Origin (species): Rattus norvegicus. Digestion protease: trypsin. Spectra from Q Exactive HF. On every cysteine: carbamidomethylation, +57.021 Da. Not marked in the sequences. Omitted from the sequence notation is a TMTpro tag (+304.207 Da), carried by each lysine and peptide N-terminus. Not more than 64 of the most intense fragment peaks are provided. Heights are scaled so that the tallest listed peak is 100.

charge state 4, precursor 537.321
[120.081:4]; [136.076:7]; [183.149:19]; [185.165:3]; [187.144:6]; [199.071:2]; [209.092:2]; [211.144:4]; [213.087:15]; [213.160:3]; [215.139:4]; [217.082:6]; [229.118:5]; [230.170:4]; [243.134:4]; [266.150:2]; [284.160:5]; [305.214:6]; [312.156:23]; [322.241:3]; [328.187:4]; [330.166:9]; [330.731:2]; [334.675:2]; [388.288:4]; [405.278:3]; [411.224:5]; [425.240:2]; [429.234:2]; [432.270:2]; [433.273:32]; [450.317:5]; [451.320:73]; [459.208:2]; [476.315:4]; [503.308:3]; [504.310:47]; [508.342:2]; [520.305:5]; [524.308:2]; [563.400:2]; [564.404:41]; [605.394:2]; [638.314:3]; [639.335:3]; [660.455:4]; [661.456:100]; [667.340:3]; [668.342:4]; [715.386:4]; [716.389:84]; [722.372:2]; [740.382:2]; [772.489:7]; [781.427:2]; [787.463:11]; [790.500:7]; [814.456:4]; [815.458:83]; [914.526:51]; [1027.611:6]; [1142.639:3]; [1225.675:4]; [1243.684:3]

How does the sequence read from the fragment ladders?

Converting the precursor at m/z 537.321 (4+) to neutral mass gives 2145.255 Da.

y series (read from the C-terminus; start 19.018, water plus a proton):
y1 451.320: +432.302 = K(+304.21)
y2 564.404: +113.084 = L/I
y3 661.456: +97.052 = P
y4 790.500: +129.044 = E
From the final y ion to the whole peptide (MH+): 1355.76 = a gap that this step does not resolve

For the b series, read from the N-terminus and start from a proton (1.007):
b1 433.273: +432.266 = Q with the terminal +304.21
b2 504.310: +71.037 = A
b4 716.389: +212.079 = a gap that fits D + P (order open)
b5 815.458: +99.069 = V
b6 914.526: +99.068 = V
b7 1027.611: +113.085 = L/I
b8 1142.639: +115.028 = D
b9 1243.684: +101.045 = T

b 1243.684 plus y 790.500 differs from the neutral mass plus two protons by 113.09 = L/I

From these steps alone: QA[212.079]VVLDTLEPLK. Any L could be I.

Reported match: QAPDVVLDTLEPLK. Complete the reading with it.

212.079 Da is PD, whose residues add up to 212.080.
Its calculated mass is 2145.254 Da, and the precursor gives 2145.255.

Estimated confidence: 99%
Labelled peaks:
183.15  internal PL-CO
185.17  internal VL-CO
187.14  internal TL-CO
199.07  internal DT-H2O
211.14  internal PL
213.09  internal PD
213.16  internal VL
215.14  internal TL
217.08  internal DT
229.12  internal LD
243.13  internal LE
305.21  tag ion
312.16  internal PDV
328.19  internal VLD
330.17  internal LDT
405.28  a1
411.22  internal PDVV
429.23  internal VLDT
433.27  b1
451.32  y1
459.21  internal DTLE
476.32  a2
504.31  b2
524.31  internal PDVVL
564.40  y2
639.34  internal PDVVLD
661.46  y3
716.39  b4
772.49  y4-H2O
787.46  a5
790.50  y4
815.46  b5
914.53  b6
1027.61  b7
1142.64  b8
1225.68  b9-H2O
1243.68  b9